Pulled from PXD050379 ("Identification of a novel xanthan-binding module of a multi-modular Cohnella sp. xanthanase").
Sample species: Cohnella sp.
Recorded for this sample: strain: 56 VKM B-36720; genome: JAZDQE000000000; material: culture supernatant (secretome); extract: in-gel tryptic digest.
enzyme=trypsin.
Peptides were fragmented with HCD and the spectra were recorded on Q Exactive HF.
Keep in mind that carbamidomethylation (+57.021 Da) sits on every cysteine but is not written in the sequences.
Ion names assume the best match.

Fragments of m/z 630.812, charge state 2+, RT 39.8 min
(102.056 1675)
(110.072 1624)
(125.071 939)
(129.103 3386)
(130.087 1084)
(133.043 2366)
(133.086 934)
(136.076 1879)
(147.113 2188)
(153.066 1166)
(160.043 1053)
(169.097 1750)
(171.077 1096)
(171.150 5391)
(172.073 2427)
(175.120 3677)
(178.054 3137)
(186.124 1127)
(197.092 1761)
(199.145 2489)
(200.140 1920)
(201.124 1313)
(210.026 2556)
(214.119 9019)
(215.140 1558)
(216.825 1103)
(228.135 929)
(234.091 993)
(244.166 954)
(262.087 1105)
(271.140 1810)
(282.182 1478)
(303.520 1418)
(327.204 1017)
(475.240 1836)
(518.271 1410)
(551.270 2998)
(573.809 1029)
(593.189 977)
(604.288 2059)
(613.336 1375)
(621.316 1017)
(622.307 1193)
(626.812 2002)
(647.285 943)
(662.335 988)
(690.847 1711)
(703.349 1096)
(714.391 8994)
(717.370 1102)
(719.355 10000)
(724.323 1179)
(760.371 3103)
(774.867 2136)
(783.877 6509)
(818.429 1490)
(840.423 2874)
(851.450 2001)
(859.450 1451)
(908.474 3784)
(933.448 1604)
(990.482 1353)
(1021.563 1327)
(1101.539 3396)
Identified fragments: 147.113 [y1 +K] | 244.166 [y2 +P] | 647.285 [y5 +CEN] | 760.371 [y6 +I] | 859.450 [y7 +V] | 990.482 [y8 +M] | 172.073 [b2 +GN] | 271.140 [b3 +V] | 129.103 [y1-H2O] | 130.087 [y1-NH3] | 102.056 [immonium E] | 133.043 [immonium C(cam)]
Top hit: GNVMVICENPK (0.90)
Modifications: only the fixed ones
Chemical formula: C52H89N15O17S2
Monoisotopic mass: 1259.6002 Da
Protein: Large ribosomal subunit protein bL36 (rpmJ, A0A3D9HUN1)
Order not shown by the fragments: G1-N2, C7-N9